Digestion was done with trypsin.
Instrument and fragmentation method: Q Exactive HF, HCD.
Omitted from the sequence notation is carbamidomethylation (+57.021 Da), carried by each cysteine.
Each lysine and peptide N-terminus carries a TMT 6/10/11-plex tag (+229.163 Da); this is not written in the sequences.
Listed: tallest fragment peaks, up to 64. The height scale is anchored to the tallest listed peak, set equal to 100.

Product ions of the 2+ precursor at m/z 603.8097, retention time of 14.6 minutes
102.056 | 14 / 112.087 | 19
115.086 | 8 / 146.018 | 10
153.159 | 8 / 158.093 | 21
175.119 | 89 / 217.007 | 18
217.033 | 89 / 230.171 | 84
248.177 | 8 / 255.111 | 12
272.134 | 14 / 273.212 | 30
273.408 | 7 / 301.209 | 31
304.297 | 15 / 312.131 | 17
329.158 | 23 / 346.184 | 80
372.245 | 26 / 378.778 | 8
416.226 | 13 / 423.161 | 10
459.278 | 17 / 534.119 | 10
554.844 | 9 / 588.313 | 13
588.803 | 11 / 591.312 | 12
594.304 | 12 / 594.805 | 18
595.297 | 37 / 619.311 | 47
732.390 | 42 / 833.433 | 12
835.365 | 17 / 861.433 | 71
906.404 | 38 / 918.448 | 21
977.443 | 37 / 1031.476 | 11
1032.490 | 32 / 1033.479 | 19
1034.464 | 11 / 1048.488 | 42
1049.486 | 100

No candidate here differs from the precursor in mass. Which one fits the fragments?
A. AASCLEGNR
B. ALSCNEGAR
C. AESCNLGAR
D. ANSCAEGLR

A fits best.

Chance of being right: 99%
Labelled peaks: 175.119: y1 | 230.171: intact tag | 346.184: y3 | 861.433: b6 | 619.311: b4 | 732.390: b5 | 906.404: y8 | 595.297: precursor-NH3++ | 1032.490: b8 | 301.209: b1 | 273.212: a1 | 372.245: b2 | 329.158: y3-NH3 | 918.448: b7 | 158.093: y1-NH3 | 112.087: imm(R-NH3) | 594.805: precursor-H2O++ | 459.278: b3 | 835.365: y7 | 272.134: y2-NH3 | 102.056: imm(E) | 588.313: y5 | 591.312: a4